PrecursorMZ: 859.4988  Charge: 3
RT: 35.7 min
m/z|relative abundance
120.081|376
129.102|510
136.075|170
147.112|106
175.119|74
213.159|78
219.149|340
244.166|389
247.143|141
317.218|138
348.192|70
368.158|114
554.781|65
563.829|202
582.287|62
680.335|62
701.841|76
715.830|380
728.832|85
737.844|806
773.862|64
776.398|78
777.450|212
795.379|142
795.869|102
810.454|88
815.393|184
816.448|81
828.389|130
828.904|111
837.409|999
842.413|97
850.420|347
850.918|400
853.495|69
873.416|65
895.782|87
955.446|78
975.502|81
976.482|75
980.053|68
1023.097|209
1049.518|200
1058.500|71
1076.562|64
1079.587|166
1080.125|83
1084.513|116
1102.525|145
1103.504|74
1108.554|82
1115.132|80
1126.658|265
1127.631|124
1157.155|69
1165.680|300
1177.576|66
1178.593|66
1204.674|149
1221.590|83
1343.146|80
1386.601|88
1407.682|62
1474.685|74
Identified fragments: {"y1 +K": 147.112, "y3 +GL": 317.218, "y10": 1126.658, "y10++": 563.829, "y18++": 1023.097, "y20++ +AL": 1115.132, "y21++ +T": 1165.680, "y21+++": 777.450, "b2 +FV": 247.143, "b3 +T": 348.192, "y1-H2O": 129.102, "y21-NH3++": 1157.155, "a2": 219.149, "precursor-H2O+++": 853.495, "imm(F)": 120.081}
Putative peptide: FVTALSDKLSFLKPEKLNLN(+0.98)GLK, tentative, 60%; or FVTALSDKLSFLKPEKLN(+0.98)LNGLK, doubtful, 5%

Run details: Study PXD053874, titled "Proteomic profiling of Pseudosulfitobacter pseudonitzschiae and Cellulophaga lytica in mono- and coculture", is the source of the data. Organisms in this study: Cellulophaga lytica and Pseudosulfitobacter pseudonitzschiae. Sample details: material: cells from agar colonies; medium: RMAR agar (1.2% agar). Digestion: trypsin. Instrument and fragmentation method: Orbitrap Exploris 480, HCD.